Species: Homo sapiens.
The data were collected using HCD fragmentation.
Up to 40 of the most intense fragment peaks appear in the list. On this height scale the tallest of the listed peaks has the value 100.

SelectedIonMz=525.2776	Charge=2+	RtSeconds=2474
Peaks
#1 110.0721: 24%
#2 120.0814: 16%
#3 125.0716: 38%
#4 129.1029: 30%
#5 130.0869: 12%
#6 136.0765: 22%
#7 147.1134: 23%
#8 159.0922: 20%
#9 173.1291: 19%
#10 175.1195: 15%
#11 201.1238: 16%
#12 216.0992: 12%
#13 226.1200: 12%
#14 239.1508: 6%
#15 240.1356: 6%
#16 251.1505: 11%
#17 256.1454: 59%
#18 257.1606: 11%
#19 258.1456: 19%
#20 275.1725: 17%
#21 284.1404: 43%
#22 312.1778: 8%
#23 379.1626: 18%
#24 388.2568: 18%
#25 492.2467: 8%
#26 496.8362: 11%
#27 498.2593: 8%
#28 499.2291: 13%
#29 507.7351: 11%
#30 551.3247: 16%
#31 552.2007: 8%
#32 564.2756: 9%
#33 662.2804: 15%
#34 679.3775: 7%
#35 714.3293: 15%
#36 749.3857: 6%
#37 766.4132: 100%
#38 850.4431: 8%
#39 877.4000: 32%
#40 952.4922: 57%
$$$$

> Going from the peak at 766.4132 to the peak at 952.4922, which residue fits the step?
They sit 186.0790 apart, and that matches tryptophan (W) (residue mass 186.0793).

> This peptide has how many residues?
A total of 8 residues.

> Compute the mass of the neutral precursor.
1048.541 Da [(m/z − 1.00728) × 2].

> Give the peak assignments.
147.11 (y1 +K) | 275.17 (y2 +Q) | 388.26 (y3 +L) | 551.32 (y4 +Y) | 679.38 (y5 +Q) | 766.41 (y6 +S) | 952.49 (y7 +W) | 284.14 (b2 +PW) | 499.23 (b4 +SQ) | 129.10 (y1-H2O) | 130.09 (y1-NH3) | 257.16 (y2-H2O) | 258.15 (y2-NH3) | 749.39 (y6-NH3) | 256.15 (a2) | 216.10 (int(SQ)) | 379.16 (int(SQY)) | 492.25 (int(SQYL)) | 136.08 (imm. Y) | 159.09 (imm. W)

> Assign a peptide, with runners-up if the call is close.
PWSQYLQK 99%

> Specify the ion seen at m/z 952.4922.
mz=952.4922; ion=y7; description=the last 7 residues (WSQYLQK), charge 1+

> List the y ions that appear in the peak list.
y1, y2, y3, y4, y5, y6 and y7.

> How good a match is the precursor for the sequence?
The error is +6.2 ppm relative to the theoretical m/z of 525.2744.